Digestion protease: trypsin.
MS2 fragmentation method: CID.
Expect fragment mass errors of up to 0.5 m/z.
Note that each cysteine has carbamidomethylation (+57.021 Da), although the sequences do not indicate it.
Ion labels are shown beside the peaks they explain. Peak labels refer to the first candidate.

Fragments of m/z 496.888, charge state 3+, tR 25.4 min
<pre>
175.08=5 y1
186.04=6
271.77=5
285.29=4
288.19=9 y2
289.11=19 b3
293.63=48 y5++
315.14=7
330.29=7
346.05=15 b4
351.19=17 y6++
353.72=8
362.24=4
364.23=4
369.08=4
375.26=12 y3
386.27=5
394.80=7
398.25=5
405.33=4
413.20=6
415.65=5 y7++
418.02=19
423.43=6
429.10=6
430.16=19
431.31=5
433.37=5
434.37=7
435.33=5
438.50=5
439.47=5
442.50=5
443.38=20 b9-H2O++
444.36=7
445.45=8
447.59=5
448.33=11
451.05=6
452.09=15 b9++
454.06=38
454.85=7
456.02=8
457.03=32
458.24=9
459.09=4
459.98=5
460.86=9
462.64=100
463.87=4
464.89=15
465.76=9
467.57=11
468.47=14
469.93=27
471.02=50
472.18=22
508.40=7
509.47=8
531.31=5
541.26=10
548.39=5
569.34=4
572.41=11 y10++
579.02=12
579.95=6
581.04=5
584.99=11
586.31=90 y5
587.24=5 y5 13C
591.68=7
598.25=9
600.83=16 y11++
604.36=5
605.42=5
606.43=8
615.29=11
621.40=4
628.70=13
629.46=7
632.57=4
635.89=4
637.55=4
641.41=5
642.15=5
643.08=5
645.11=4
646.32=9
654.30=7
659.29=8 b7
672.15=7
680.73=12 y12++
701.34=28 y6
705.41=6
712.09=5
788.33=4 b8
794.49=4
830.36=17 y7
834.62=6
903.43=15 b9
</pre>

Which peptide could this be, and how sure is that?
GACGQGQEDPNSLR
Match confidence: confident
Close rivals: -

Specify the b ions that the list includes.
b3, b4, b7, b8 and b9.

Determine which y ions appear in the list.
y1, y2, y3, y5, y6, y7, y10, y11 and y12.

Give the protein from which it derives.
Serine protease HTRA1 (Htra1, Q9R118, Mus musculus), residues 153 to 166 (not unique: other genes encoding it, 1).

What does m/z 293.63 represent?
That's y5++ at m/z 293.63, in other words the last 5 residues (PNSLR), charge 2+.